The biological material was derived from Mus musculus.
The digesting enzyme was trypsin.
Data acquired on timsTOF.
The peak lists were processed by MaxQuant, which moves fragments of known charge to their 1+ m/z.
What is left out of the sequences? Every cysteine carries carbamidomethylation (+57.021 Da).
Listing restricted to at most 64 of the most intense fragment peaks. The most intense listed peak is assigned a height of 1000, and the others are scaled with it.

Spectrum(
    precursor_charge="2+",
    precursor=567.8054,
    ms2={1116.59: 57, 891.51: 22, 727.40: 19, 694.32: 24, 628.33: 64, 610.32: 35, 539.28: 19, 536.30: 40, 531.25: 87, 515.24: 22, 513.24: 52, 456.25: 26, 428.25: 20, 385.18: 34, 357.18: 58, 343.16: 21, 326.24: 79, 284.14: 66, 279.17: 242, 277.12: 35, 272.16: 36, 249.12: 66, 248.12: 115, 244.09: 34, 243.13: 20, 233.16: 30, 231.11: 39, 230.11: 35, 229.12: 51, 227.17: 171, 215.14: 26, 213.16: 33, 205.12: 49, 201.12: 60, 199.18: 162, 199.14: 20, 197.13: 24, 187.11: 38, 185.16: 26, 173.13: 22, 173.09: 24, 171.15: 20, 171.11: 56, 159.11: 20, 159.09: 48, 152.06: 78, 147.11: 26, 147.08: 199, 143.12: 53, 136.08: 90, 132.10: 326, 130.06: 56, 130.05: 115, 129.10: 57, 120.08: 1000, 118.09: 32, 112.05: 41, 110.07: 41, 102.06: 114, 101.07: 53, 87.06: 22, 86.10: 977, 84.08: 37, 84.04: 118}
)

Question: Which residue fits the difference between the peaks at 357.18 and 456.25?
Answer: gap=99.07; residue=valine (V); residue mass=99.07

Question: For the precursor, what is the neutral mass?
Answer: It comes to 1133.596 Da, via (m/z − 1.00728) × 2.

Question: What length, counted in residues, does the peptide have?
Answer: The peptide has 11 residues.

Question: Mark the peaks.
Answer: 132.10 [y1 +L]; 279.17 [y2 +F]; 171.11 [b2 +LG]; 357.18 [b4 +AD]; 456.25 [b5 +V]; 628.33 [b7 +TA]; 727.40 [b8 +V]; 539.28 [b6-H2O]; 610.32 [b7-H2O]; 143.12 [a2]; 428.25 [a5]; 173.09 [int TA]; 173.13 [int VT-CO]; 201.12 [int VT]; 229.12 [int VE]; 244.09 [int GAD]; 249.12 [int EF-CO]; 272.16 [int VTA]; 277.12 [int EF]; 343.16 [int GADV]; 84.04 [imm(E-H2O)]; 86.10 [imm(L/I)]; 102.06 [imm(E)]; 120.08 [imm(F)]

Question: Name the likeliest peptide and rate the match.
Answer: LGADVTAVEFL [confident, 99%]

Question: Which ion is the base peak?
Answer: The ion imm(F) accounts for m/z 120.08: the immonium ion of phenylalanine.